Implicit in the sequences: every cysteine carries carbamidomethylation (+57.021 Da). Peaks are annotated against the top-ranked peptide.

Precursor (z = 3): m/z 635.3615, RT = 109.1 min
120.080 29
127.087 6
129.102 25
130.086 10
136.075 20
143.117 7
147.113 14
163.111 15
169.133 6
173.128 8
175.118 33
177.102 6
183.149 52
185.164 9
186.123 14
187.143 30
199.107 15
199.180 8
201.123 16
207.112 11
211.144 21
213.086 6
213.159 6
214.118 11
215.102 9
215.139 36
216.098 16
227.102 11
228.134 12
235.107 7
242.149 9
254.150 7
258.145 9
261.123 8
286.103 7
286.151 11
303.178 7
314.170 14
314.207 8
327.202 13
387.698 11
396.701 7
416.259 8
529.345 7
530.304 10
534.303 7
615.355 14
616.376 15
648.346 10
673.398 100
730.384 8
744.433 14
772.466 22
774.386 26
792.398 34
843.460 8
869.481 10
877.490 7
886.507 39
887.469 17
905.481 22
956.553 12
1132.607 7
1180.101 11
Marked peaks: 175.12 y1+, 303.18 y2+, 416.26 y3+, 529.35 y4+, 616.38 y5+, 673.40 y6+, 772.47 y7+, 886.51 y8+, 211.14 b2+, 534.30 b5+, 648.35 b6+, 792.40 b8+, 396.70 b8++, 905.48 b9+, 1132.61 b11+, 286.15 y2-NH3+, 869.48 y8-NH3+, 774.39 b8-H2O+, 387.70 b8-H2O++, 887.47 b9-H2O+, 183.15 a2+, 877.49 a9+, 173.13 int(SL-CO), 185.16 int(LV-CO), 186.12 int(NV-CO), 201.12 int(SL), 213.16 int(LV), 214.12 int(NV), 228.13 int(IN), 242.15 int(LQ), 258.15 int(GSL), 314.21 int(SLI), 327.20 int(INV)
Candidate: [Delta:H(2)C(2)]-ALVSHNGSLINVGSLLQR (fairly high)
Precursor error: -0.7 ppm
Share of listed intensity explained: 59%
Backbone bonds with an ion: 13 of 17
Residues whose order the peaks leave open: A1-L2, V3-H5, G7-S8

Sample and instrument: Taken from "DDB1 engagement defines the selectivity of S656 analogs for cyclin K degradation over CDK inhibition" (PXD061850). Sample source (organism): Homo sapiens. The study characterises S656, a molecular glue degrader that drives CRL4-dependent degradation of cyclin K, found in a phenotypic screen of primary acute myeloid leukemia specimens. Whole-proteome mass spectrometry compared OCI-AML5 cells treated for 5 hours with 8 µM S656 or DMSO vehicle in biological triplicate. Experimental condition: strain: OCI-AML5; material: cells. The digesting enzyme was trypsin. Run on Q Exactive HF, fragmented with HCD.